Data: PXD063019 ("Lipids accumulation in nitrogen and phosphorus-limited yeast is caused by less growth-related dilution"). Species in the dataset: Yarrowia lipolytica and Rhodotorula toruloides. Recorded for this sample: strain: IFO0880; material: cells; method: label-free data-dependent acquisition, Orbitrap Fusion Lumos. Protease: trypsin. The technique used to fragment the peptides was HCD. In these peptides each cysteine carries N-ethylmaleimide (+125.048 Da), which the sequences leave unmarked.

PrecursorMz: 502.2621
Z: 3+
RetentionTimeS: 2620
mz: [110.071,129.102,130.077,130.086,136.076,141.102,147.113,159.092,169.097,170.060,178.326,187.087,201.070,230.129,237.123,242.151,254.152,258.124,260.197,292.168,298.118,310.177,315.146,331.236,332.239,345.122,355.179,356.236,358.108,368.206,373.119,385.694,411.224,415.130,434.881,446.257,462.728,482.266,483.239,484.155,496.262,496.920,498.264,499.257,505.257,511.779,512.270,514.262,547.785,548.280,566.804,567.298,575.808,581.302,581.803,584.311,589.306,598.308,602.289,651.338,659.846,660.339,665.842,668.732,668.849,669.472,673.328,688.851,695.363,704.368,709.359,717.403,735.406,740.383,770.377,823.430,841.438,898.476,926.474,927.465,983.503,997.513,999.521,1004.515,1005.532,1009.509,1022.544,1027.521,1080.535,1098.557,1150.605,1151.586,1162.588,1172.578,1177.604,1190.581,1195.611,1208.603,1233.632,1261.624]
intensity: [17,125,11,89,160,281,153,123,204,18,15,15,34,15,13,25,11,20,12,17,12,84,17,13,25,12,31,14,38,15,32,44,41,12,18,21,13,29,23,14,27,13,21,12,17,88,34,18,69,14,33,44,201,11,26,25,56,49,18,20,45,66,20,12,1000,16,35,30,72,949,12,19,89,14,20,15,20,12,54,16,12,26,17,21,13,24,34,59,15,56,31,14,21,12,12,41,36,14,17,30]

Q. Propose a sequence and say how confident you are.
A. PAWQMRPGVATYK (0.99)

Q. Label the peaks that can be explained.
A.
147.113 y1
310.177 y2
411.224 y3
482.266 y4
735.406 y7
368.206 y7(2+)
446.257 y8(2+)
1022.544 y9
511.779 y9(2+)
1150.605 y10
575.808 y10(2+)
668.849 y11(2+)
704.368 y12(2+)
169.097 b2
355.179 b3
483.239 b4
770.377 b6
385.694 b6(2+)
462.728 b8(2+)
512.270 b9(2+)
547.785 b10(2+)
1195.611 b11
598.308 b11(2+)
129.102 y1-H2O
130.086 y1-NH3
292.168 y2-H2O
717.403 y7-H2O
1005.532 y9-NH3
566.804 y10-H2O(2+)
567.298 y10-NH3(2+)
659.846 y11-H2O(2+)
660.339 y11-NH3(2+)
695.363 y12-H2O(2+)
1177.604 b11-H2O
589.306 b11-H2O(2+)
141.102 a2
496.262 prec-H2O(3+)
230.129 AW-CO internal
254.152 PGV internal
258.124 AW internal
315.146 WQ internal
602.289 WQMR internal
136.076 immonium Y
159.092 immonium W

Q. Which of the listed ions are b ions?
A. b2, b3, b4, b6, b8, b9, b10 and b11.